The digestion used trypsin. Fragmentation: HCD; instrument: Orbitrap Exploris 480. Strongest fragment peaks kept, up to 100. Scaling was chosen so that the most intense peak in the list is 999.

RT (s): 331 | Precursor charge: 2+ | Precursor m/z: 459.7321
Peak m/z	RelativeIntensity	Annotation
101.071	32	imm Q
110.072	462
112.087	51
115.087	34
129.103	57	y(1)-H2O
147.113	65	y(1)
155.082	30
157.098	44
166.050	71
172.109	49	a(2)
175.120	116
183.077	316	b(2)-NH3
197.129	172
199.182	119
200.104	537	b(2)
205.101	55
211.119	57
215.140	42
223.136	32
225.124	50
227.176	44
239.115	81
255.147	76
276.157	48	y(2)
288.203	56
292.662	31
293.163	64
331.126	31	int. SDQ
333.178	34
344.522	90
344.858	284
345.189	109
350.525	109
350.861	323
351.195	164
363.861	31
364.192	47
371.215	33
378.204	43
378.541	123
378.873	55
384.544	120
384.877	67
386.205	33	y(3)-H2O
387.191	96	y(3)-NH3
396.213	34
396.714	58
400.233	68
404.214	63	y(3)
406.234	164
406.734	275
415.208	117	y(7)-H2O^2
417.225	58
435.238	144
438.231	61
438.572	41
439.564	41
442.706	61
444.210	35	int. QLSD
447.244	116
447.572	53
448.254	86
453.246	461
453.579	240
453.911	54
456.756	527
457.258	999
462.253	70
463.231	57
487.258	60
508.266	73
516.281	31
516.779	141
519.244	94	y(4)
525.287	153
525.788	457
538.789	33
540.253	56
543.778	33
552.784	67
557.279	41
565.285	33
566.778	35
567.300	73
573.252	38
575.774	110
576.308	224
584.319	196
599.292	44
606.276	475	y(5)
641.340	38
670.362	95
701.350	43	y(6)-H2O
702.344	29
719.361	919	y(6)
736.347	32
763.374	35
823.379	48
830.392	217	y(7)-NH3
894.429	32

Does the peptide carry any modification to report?
No.

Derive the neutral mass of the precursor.
Using (m/z − 1.00728) × 2, the mass is 917.450 Da.

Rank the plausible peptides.
AQLSDQEK, 99%

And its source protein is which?
PspA/IM30 family (DEACI_2451, A0A8S0WGD1), residues 120 to 127.